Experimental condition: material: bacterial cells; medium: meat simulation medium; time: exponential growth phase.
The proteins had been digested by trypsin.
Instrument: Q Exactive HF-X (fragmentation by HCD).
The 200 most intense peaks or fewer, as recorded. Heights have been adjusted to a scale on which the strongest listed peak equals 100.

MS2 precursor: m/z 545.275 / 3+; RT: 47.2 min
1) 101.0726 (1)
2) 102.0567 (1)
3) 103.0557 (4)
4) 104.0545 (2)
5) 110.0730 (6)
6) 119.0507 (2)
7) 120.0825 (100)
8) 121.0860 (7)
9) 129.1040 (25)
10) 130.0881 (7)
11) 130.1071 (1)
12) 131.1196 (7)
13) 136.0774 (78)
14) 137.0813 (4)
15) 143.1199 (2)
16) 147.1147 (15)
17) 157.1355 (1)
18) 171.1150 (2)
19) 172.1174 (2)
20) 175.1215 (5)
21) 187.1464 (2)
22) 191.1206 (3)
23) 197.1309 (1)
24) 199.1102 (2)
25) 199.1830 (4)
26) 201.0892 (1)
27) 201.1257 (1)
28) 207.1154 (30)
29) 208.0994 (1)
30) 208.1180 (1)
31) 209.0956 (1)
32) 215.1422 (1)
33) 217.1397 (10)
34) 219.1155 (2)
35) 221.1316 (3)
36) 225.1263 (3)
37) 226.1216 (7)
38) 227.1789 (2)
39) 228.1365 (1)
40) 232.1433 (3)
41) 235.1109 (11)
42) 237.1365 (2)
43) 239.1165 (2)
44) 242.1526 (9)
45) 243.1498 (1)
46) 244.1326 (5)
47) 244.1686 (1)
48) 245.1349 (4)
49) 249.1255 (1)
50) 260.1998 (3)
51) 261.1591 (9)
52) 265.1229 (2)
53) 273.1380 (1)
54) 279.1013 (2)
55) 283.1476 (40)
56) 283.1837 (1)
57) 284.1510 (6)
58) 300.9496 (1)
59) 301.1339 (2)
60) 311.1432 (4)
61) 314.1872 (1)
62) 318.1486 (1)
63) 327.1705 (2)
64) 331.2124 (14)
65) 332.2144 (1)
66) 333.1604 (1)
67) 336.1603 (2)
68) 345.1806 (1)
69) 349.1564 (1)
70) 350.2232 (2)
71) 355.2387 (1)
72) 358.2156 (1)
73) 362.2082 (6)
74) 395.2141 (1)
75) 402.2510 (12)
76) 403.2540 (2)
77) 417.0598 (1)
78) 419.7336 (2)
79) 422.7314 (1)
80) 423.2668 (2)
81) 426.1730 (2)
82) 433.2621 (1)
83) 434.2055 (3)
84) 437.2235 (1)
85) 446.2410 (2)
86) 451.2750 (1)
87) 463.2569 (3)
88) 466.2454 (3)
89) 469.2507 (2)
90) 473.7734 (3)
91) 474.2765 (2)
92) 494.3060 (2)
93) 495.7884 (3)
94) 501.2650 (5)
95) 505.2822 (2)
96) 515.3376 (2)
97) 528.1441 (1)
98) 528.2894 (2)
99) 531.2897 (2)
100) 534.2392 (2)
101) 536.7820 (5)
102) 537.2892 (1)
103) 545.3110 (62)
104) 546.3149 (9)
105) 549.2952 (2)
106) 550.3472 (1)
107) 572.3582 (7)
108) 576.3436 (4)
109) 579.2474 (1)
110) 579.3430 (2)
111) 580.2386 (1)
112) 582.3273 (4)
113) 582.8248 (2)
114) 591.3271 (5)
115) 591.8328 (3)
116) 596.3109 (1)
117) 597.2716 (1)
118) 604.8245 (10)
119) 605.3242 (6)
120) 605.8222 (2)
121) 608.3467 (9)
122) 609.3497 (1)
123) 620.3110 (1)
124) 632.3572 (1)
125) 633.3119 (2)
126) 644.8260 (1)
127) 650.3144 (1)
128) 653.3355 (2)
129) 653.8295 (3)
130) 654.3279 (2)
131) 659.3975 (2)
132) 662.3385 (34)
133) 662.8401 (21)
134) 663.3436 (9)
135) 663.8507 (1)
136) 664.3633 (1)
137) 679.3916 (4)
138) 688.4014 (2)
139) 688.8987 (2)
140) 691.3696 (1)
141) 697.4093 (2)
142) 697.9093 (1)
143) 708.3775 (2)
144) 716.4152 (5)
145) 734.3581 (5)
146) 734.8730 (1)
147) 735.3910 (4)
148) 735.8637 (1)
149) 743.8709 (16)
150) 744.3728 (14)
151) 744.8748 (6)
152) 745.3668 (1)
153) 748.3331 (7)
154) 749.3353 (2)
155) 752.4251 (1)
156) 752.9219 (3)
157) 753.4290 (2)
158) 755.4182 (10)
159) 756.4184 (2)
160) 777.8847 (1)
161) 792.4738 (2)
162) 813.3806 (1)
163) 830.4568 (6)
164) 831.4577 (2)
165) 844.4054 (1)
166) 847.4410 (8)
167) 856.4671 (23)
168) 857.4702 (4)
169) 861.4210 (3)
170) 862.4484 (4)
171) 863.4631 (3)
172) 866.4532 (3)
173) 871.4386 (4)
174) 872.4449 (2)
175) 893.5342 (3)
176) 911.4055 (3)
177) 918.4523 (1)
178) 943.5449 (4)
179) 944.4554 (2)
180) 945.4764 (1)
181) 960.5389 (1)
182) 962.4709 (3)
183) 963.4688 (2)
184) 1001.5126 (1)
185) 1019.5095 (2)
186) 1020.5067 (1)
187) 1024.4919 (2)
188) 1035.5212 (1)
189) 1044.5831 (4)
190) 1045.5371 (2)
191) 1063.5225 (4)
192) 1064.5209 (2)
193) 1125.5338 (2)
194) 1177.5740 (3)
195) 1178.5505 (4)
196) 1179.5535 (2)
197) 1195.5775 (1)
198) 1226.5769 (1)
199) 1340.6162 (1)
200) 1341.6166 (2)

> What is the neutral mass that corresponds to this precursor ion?
1632.803 Da, which is the difference m/z − 1.00728 multiplied by 3.

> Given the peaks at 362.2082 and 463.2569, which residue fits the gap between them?
gap=101.0487; residue=threonine (T); residue mass=101.0477

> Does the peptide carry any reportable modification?
No, none.

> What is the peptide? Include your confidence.
#1 FYDFDRVDLTTNK, 0.99

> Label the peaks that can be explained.
120.0825 [Imm-F] | 121.0860 [Imm-F isotope] | 129.1040 [y1-H2O] | 130.0881 [y1-NH3] | 130.1071 [y1-H2O isotope] | 136.0774 [Imm-Y] | 137.0813 [Imm-Y isotope] | 147.1147 [y1] | 187.1464 [internal LT-CO] | 197.1309 [internal LT-H2O] | 215.1422 [internal LT] | 243.1498 [y2-H2O] | 244.1326 [y2-NH3] | 261.1591 [y2] | 279.1013 [internal YD] | 283.1476 [a2] | 284.1510 [a2 isotope] | 311.1432 [b2] | 345.1806 [y3-NH3] | 362.2082 [y3] | 426.1730 [b3] | 463.2569 [y4] | 473.7734 [y8²⁺] | 474.2765 [y8²⁺ isotope] | 531.2897 [y9²⁺] | 534.2392 [internal DFDR] | 576.3436 [y5] | 596.3109 [y10-NH3²⁺] | 604.8245 [y10²⁺] | 605.3242 [y10²⁺ isotope] | 605.8222 [y10²⁺ 2nd isotope] | 653.3355 [y11-H2O²⁺] | 653.8295 [y11-NH3²⁺] | 654.3279 [y11-NH3²⁺ isotope] | 662.3385 [y11²⁺] | 662.8401 [y11²⁺ isotope] | 663.3436 [y11²⁺ 2nd isotope] | 663.8507 [y11²⁺ 3rd isotope] | 691.3696 [y6] | 734.8730 [y12-H2O²⁺] | 743.8709 [y12²⁺] | 744.3728 [y12²⁺ isotope] | 744.8748 [y12²⁺ 2nd isotope]
Likely also present: LQLVHTLNGSGLAVGR (3+, m/z 545.66): 175.1215 [y1] | 232.1433 [y2] | 242.1526 [b2] | 331.2124 [y3] | 355.2387 [b3] | 402.2510 [y4] | 515.3376 [y5] | 572.3582 [y6] | 716.4152 [y8] | 830.4568 [y9] | 943.5449 [y10]